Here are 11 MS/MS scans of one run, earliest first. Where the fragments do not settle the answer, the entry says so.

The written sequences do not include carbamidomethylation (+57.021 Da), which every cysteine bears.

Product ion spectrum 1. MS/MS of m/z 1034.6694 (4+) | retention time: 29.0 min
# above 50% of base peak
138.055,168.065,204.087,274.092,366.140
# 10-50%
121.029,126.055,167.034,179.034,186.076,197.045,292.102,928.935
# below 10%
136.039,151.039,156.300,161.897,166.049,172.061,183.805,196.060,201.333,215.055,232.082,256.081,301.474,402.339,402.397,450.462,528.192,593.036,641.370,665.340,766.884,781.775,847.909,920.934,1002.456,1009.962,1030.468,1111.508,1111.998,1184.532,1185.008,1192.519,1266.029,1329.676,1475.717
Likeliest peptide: unassigned
Observed mass: 4134.648 Da

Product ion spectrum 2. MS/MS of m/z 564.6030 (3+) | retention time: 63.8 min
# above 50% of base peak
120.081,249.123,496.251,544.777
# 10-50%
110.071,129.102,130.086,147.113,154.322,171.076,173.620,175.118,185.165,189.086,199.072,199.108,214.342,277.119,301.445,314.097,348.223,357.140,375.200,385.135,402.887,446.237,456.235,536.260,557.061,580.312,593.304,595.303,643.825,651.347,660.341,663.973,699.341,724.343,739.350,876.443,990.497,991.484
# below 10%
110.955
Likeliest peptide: FEEPTPPSYESRPR
Chance of being right: 90%
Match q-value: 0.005 | Observed mass: 1690.787 Da
Ion assignments: 175.118 -> y(1), 991.484 -> y(8), 496.251 -> y(8) 2+, 544.777 -> y(9) 2+, 595.303 -> y(10) 2+, 643.825 -> y(11) 2+, 277.119 -> b(2), 876.443 -> y(7)-H2O, 536.260 -> y(9)-NH3 2+, 699.341 -> y(12)-H2O 2+, 249.123 -> a(2), 199.108 -> internal PT, 120.081 -> Imm-F
Probably co-isolated: ESDAMFAAER, 2+, precursor 563.74. Ions: 375.200 -> y(3), 446.237 -> y(4), 593.304 -> y(5), 724.343 -> y(6)

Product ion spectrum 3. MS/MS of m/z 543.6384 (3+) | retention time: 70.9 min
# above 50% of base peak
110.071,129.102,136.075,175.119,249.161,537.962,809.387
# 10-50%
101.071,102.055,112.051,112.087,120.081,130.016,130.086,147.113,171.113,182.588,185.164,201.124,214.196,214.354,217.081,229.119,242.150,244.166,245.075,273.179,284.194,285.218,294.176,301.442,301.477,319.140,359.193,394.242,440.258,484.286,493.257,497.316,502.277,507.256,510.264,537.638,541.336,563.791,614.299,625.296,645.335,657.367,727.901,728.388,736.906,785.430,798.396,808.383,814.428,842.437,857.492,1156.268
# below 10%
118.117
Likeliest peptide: RQVLESELETLRR
Chance of being right: 65%
Observed mass: 1627.893 Da
Ion assignments: 175.119 -> y(1), 273.179 -> y(4) 2+, 394.242 -> y(6) 2+, 502.277 -> y(8) 2+, 736.906 -> y(12) 2+, 497.316 -> b(4), 249.161 -> b(4) 2+, 842.437 -> b(7), 727.901 -> b(12) 2+, 657.367 -> y(5)-NH3, 728.388 -> y(12)-NH3 2+, 537.638 -> parent-H2O 3+, 537.962 -> parent-NH3 3+, 101.071 -> Imm-Q, 102.055 -> Imm-E, 112.087 -> Imm-R-NH3

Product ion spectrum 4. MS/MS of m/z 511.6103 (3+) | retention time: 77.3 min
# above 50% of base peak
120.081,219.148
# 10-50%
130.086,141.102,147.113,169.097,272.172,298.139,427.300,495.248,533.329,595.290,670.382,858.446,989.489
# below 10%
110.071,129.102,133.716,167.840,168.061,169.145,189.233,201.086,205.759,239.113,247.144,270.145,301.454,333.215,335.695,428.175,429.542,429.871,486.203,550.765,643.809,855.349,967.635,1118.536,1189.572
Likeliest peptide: KEWLLGMLGAESAK
Chance of being right: 50%
Observed mass: 1531.809 Da
Ion assignments: 147.113 -> y(1), 670.382 -> b(5), 335.695 -> b(5) 2+, 858.446 -> b(7), 129.102 -> y(1)-H2O, 130.086 -> y(1)-NH3
Probably co-isolated: FVPAEMGMHTVSVK, 3+, precursor 511.59. Ions: 247.144 -> b(2), 333.215 -> y(3), 533.329 -> y(5), 989.489 -> y(9), 1118.536 -> y(10), 1189.572 -> y(11)

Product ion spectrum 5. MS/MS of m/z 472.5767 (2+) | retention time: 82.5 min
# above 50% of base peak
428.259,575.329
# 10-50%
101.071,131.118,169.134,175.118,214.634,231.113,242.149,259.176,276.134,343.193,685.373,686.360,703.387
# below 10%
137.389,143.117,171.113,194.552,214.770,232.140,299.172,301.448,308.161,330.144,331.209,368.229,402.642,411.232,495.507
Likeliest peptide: none found
Observed mass: 943.139 Da

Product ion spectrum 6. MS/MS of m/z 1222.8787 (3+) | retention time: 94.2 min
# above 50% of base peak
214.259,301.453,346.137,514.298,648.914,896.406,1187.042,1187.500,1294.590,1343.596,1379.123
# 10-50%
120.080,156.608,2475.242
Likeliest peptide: FSEEGTCVAVVDQRPINYCETGLHDCDIPER
Chance of being right: 60%
Observed mass: 3665.614 Da
Ion assignments: 514.298 -> y(4), 1187.042 -> y(19) 2+, 1343.596 -> y(22) 2+, 1379.123 -> y(23) 2+, 1294.590 -> y(11)-H2O, 346.137 -> b(3)-H2O, 120.080 -> Imm-F

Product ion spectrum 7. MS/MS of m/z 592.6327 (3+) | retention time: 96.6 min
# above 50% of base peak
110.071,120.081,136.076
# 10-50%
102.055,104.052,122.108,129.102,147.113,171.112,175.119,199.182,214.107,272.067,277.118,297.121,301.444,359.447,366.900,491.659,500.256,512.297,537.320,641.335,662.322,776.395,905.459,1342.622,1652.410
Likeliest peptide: RAGLNEMVEYITHSR
Chance of being right: 90%
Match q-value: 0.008 | Observed mass: 1774.876 Da
Ion assignments: 175.119 -> y(1), 500.256 -> y(4), 776.395 -> y(6), 905.459 -> y(7), 512.297 -> b(5), 641.335 -> b(6), 171.112 -> internal GL, 102.055 -> Imm-E, 104.052 -> Imm-M, 110.071 -> Imm-H, 136.076 -> Imm-Y

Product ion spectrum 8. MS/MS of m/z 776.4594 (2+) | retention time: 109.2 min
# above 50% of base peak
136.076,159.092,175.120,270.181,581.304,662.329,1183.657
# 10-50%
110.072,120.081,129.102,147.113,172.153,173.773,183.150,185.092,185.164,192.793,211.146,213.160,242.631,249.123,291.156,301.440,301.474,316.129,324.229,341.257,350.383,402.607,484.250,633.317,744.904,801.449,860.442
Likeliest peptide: VLGVPIIVQASQAEK
Chance of being right: 85%
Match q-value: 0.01 | Observed mass: 1550.904 Da
Ion assignments: 147.113 -> y(1), 633.317 -> y(6), 860.442 -> y(8), 1183.657 -> y(11), 213.160 -> b(2), 270.181 -> b(3), 129.102 -> y(1)-H2O, 185.164 -> a(2), 324.229 -> internal PII

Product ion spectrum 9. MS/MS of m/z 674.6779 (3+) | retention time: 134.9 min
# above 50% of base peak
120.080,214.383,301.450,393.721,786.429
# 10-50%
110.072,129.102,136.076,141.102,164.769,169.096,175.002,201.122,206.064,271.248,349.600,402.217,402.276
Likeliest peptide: unknown
Observed mass: 2021.012 Da

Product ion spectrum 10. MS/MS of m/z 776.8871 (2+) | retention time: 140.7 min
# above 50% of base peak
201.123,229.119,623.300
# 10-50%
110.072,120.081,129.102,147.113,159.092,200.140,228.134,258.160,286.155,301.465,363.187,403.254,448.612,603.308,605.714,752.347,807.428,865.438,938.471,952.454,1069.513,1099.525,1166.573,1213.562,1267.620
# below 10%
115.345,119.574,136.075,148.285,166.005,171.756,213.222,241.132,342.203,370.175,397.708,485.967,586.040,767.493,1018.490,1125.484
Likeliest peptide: WVTPMMGELYGLR
Chance of being right: 90%
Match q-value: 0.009 | Observed mass: 1551.760 Da
Ion assignments: 807.428 -> y(7), 938.471 -> y(8), 1069.513 -> y(9), 1166.573 -> y(10), 1267.620 -> y(11), 286.155 -> b(2), 258.160 -> a(2), 136.075 -> Imm-Y, 159.092 -> Imm-W

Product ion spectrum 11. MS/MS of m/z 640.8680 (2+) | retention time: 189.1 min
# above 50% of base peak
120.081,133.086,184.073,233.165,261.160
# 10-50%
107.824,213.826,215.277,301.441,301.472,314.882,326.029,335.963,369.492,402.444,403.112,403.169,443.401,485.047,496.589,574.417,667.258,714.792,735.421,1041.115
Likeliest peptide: unknown
Observed mass: 1279.721 Da

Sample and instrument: Taxonomy: Sus scrofa domesticus. Enzyme: trypsin. Setup: Q Exactive HF, HCD.